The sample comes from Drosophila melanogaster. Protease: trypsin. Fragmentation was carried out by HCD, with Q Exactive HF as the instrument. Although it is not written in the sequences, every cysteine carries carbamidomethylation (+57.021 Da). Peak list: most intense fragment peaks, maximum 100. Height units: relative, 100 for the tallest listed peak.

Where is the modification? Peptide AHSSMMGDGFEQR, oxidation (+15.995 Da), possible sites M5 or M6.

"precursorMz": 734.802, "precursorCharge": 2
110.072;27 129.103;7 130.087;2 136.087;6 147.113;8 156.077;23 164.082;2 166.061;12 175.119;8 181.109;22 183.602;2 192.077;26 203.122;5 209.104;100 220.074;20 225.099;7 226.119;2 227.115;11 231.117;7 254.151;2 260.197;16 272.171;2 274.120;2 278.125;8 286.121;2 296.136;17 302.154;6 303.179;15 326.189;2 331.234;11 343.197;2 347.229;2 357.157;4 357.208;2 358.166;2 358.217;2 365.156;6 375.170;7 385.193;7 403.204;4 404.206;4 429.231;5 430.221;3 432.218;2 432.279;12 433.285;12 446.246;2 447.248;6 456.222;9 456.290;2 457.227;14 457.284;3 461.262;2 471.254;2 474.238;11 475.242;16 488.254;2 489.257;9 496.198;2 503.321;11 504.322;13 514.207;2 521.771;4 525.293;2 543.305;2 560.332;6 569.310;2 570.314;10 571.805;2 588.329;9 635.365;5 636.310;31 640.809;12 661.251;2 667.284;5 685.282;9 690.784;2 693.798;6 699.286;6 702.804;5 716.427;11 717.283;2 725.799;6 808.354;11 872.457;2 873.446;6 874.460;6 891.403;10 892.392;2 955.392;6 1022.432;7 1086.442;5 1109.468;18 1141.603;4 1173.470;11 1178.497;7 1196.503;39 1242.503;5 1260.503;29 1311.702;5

Compatible with b5 at 514.207 and y8 at 955.392: M6. Not compatible: M5. The site turns out to be M6: AHSSMM[Oxidation]GDGFEQR.

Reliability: 0.99
Identified fragments: immonium H = 110.07; y1 = 175.12; a2 = 181.11; b2 = 209.10; b3-H2O = 278.13; b3 = 296.14; y2 = 303.18; b4-H2O = 365.16; y3 = 432.22; b5-H2O = 496.20; b5 = 514.21; y5 = 636.31; b6 = 661.25; y12-CH4SO²⁺ = 667.28; y12²⁺ = 699.29; prec-CH4SO²⁺ = 702.80; prec-H2O²⁺ = 725.80; y7 = 808.35; y8-CH4SO = 891.40; y8 = 955.39; y9-CH4SO = 1022.43; y9 = 1086.44; y10-CH4SO = 1109.47; y10 = 1173.47; y11-CH4SO = 1196.50; y11-H2O = 1242.50; y11 = 1260.50